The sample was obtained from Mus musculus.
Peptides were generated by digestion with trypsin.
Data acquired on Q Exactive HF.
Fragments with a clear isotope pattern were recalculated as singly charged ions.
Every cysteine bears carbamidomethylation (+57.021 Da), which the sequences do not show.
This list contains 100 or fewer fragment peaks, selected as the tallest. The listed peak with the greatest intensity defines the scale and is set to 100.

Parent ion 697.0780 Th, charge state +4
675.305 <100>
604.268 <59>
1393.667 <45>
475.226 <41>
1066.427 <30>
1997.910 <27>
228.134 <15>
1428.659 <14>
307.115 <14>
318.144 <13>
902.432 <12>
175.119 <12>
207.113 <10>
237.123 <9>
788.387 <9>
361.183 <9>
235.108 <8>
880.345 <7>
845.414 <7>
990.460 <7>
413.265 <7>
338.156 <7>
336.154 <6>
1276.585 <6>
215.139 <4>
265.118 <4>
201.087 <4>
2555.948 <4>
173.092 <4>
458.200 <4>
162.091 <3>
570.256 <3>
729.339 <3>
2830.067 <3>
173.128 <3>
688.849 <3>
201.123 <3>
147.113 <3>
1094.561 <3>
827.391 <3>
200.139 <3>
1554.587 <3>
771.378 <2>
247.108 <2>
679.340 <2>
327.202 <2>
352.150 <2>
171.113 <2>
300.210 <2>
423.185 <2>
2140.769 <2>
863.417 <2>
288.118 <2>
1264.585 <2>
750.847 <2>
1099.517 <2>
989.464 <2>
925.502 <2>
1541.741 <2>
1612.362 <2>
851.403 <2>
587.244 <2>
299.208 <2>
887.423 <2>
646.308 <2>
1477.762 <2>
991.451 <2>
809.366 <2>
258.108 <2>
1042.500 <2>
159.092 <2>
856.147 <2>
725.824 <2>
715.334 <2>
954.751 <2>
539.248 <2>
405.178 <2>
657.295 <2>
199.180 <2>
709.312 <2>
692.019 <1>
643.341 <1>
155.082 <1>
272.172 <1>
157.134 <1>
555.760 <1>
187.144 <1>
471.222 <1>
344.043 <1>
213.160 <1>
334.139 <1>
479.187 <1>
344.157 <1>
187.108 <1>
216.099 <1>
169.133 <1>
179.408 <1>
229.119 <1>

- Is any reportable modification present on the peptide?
  No.

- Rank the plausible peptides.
  #1 FSTYAPDKDENKLSEASGGLAENGER - 99%

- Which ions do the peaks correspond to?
  175.119 (y1 +R), 361.183 (y3 +GE), 475.226 (y4 +N), 604.268 (y5 +E), 675.305 (y6 +A), 338.156 (y6++), 788.387 (y7 +L), 845.414 (y8 +G), 902.432 (y9 +G), 989.464 (y10 +S), 1276.585 (y13 +SEA), 235.108 (b2 +FS), 336.154 (b3 +T), 570.256 (b5 +YA), 1997.910 (b19), 344.157 (y3-NH3), 458.200 (y4-NH3), 587.244 (y5-NH3), 657.295 (y6-H2O), 1042.500 (y11-H2O), 1099.517 (y21-H2O++), 318.144 (b3-H2O), 990.460 (b19-H2O++), 207.113 (a2), 171.113 (int(GL)), 173.092 (int(EA-CO)), 173.128 (int(LS-CO)), 201.087 (int(EA)), 201.123 (int(LS)), 216.099 (int(ASG)), 228.134 (int(GGL)), 237.123 (int(TY-CO)), 247.108 (int(TY-H2O)), 265.118 (int(TY)), 288.118 (int(SEA)), 334.139 (int(STY-H2O)), 352.150 (int(STY)), 423.185 (int(STYA))